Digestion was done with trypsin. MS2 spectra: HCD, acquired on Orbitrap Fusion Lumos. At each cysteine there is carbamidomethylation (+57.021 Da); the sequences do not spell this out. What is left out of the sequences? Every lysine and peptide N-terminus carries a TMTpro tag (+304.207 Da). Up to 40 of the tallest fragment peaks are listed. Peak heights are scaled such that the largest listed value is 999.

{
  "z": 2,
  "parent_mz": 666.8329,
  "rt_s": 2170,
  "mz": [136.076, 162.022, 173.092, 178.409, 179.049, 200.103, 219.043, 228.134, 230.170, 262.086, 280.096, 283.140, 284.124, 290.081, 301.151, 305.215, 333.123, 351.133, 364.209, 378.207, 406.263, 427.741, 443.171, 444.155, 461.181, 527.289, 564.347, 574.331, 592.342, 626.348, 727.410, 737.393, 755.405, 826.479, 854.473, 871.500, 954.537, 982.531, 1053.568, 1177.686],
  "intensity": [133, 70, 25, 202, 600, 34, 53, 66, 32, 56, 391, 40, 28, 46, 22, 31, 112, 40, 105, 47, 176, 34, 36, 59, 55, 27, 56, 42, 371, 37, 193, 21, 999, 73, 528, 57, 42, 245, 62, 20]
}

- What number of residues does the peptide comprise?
  Residues: 8.

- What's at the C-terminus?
  C = cysteine.

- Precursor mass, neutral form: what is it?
  The expression (m/z − 1.00728) × 2 evaluates to 1331.651 Da.

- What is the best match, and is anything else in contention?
  TWYVQATC (0.99)

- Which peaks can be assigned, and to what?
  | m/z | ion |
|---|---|
| 136.076 | imm(Y) |
| 173.092 | internal AT |
| 179.049 | y1 |
| 200.103 | internal QA |
| 228.134 | internal VQ |
| 262.086 | y2-H2O |
| 280.096 | y2 |
| 283.140 | internal QAT-H2O |
| 301.151 | internal QAT |
| 305.215 | whole tag |
| 333.123 | y3-H2O |
| 351.133 | y3 |
| 406.263 | b1 |
| 461.181 | y4-H2O |
| 564.347 | a2 |
| 574.331 | b2-H2O |
| 592.342 | b2 |
| 727.410 | a3 |
| 737.393 | b3-H2O |
| 755.405 | b3 |
| 826.479 | a4 |
| 854.473 | b4 |
| 954.537 | a5 |
| 982.531 | b5 |
| 1053.568 | b6 |

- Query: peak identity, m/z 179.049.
  At m/z 179.049: y1, corresponding to the last residue (C), charge 1+.

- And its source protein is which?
  ADP-ribosylation factor 4 (ARF4, P18085), residues 152 to 159 (shared; other genes: 1).